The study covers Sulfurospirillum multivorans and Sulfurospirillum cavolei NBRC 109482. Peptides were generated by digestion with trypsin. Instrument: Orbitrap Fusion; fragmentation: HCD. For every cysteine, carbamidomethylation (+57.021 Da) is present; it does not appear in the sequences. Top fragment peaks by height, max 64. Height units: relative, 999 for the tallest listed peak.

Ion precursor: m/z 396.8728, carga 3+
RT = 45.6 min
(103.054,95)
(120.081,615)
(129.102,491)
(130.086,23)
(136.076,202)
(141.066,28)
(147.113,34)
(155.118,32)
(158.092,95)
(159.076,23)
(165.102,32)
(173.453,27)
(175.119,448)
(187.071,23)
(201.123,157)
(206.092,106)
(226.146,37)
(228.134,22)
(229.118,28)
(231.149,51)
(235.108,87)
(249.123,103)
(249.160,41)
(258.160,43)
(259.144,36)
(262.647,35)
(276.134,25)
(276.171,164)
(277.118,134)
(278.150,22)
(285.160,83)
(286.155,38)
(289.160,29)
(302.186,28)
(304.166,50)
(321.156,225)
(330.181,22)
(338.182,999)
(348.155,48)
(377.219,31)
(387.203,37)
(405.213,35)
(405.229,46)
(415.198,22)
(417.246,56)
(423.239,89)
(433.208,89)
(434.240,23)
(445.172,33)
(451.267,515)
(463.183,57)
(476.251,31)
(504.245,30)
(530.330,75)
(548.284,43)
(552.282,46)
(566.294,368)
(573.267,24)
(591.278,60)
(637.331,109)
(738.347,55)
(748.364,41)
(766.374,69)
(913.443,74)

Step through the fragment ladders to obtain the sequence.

Precursor m/z 396.8728 at 3+ works out to 1187.597 Da neutral mass.

y series, C-terminal residue first, counted from water plus a proton (19.018):
y1 175.119: +156.101 = R
y2 338.182: +163.063 = Y
y3 451.267: +113.085 = L/I
y4 566.294: +115.027 = D
y5 637.331: +71.037 = A
y6 766.374: +129.043 = E
y7 913.443: +147.069 = F
From the last y ion to the whole peptide (MH+): 275.16 = a gap consistent with F + K

The b series goes from the N-terminus, and its starting value is a proton (1.007):
b2 276.171: +275.164 = a gap consistent with F + K
b3 423.239: +147.068 = F
b4 552.282: +129.043 = E
b 738.347: +186.065 = a gap consistent with W, or A + D, or E + G
Last b ion to MH+ minus water: 432.25 = a stretch that the mass alone does not identify

Together the steps give <275.164>FEADLYR, with each open stretch written as its mass. Read L as L or I.

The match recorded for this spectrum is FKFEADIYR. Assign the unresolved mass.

275.164 Da is FK, whose residues add up to 275.163.
Total: 1187.598 Da calculated, 1187.597 Da from the precursor.

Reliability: firm, 98%
Interpreted peaks:
175.119	y1
338.182	y2
451.267	y3
566.294	y4
637.331	y5
766.374	y6
913.443	y7
276.171	b2
423.239	b3
552.282	b4
738.347	b6
158.092	y1-NH3
321.156	y2-NH3
434.240	y3-NH3
548.284	y4-H2O
748.364	y6-H2O
258.160	b2-H2O
259.144	b2-NH3
405.229	b3-H2O
159.076	int. AD-CO
187.071	int. AD
201.123	int. DI-CO
229.118	int. DI
249.123	int. FE-CO
277.118	int. FE
348.155	int. FEA
387.203	int. KFE-H2O
405.213	int. KFE
463.183	int. FEAD
476.251	int. KFEA
120.081	Imm-F
136.076	Imm-Y